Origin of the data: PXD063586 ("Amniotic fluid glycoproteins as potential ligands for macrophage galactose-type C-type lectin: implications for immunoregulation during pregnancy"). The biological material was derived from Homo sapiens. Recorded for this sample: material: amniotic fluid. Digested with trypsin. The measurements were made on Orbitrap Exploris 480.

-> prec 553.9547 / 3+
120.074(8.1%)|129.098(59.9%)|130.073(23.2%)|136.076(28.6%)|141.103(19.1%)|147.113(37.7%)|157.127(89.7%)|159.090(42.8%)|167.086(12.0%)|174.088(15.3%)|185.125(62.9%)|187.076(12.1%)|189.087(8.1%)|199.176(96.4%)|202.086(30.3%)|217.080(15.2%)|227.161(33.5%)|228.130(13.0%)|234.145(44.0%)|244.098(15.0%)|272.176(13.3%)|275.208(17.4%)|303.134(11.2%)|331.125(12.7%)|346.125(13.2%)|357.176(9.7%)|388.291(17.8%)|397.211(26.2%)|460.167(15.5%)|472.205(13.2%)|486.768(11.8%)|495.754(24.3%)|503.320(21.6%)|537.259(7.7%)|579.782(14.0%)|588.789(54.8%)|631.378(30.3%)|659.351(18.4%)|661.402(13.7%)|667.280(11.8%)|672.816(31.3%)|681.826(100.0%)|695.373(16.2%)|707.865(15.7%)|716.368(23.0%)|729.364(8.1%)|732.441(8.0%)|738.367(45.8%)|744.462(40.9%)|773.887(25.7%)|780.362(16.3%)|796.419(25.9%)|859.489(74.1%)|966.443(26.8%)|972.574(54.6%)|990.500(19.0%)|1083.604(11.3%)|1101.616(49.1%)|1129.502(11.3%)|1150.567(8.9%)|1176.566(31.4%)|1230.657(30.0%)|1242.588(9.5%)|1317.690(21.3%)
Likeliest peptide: LALWGEH(cam)TGQLYSK
Estimated confidence: 90%
Also possible: none in contention
Mods: carbamidomethylation on H7
Precursor error: +0.4 ppm
Explained intensity: 34%
Bonds covered: 11 of 13
From protein: Apolipoprotein B-100 (APOB, P04114)
Location: 1917-1930
Identified fragments: [(681.826, "y11++"), (588.789, "y10++"), (738.367, "y12++"), (234.145, "y2+"), (159.090, "imm W"), (147.113, "y1+"), (1176.566, "y10+"), (672.816, "y11-H2O++"), (136.076, "imm Y"), (397.211, "y3+"), (796.419, "y7+"), (773.887, "y13++"), (495.754, "y8++"), (990.500, "y8+"), (695.373, "y6+"), (579.782, "y10-H2O++"), (1150.567, "b10+"), (729.364, "y12-H2O++")]